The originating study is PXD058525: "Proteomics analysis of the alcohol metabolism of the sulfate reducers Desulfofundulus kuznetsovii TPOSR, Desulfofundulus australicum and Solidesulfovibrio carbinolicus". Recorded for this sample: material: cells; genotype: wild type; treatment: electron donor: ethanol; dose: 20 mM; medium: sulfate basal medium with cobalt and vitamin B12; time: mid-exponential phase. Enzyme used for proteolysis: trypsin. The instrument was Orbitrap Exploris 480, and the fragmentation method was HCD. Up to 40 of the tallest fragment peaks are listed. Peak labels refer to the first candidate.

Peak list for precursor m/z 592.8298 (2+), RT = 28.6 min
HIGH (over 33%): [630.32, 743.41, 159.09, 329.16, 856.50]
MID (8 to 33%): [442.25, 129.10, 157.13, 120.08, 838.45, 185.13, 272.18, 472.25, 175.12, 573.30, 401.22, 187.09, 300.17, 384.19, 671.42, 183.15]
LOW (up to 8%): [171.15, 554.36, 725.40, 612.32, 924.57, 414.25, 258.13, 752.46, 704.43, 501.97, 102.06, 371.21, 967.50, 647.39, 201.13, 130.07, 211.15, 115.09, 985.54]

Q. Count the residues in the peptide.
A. The peptide has 11 residues.

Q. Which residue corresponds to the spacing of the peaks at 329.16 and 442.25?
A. Delta = 113.09; match: leucine or isoleucine (L/I) (residue mass 113.08).

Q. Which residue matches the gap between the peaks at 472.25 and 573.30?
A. Gap of 101.05 observed, consistent with residue mass 101.05 for threonine (T).

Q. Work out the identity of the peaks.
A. y6 (630.32); y7 (743.41); immonium W (159.09); b3 (329.16); y8 (856.50); b4 (442.25); internal WL-CO (272.18); y4 (472.25); y1 (175.12); y5 (573.30); y3 (401.22); internal WL (300.17); y3-NH3 (384.19); y7-H2O (725.40); y6-H2O (612.32); a4 (414.25); internal AW (258.13); immonium E (102.06); internal AWL (371.21); a2 (115.09)

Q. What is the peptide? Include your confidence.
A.
1) AAWLLGTAPER, probability 0.99

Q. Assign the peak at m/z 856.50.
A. m/z 856.50 corresponds to y8, i.e. the last 8 residues (LLGTAPER), charge 1+.

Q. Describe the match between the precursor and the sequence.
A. With a calculated m/z of 592.8248, the error comes to +8.5 ppm.